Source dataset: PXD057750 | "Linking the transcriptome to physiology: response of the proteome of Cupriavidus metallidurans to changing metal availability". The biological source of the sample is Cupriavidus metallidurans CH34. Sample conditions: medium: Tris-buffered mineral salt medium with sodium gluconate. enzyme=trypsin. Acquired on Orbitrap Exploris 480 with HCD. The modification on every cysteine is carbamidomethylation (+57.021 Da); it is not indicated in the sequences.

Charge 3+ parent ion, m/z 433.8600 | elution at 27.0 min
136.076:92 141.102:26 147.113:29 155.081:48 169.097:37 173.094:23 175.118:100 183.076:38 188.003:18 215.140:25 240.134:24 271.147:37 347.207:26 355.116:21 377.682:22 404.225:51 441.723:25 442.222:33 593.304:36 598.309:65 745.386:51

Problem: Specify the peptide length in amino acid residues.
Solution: Length: 11 residues.

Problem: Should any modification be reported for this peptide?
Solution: No modification to report.

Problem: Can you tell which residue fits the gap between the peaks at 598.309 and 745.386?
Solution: A residue mass of 147.068, that of phenylalanine (F), matches the observed gap of 147.077.

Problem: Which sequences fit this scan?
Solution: {"EAGCHFGHQTR": "99%"}

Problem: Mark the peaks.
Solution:
175.118 y1
404.225 y3
271.147 y4++
598.309 y5
745.386 y6
441.723 y7++
183.076 b2-H2O
173.094 a2

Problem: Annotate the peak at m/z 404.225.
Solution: m/z 404.225 corresponds to y3, i.e. the last 3 residues (QTR), charge 1+.

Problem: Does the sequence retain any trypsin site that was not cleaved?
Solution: Missed sites: 0.

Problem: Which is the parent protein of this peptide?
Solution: Small ribosomal subunit protein uS2 (rpsB, Q1LNF8), residues 10 to 20.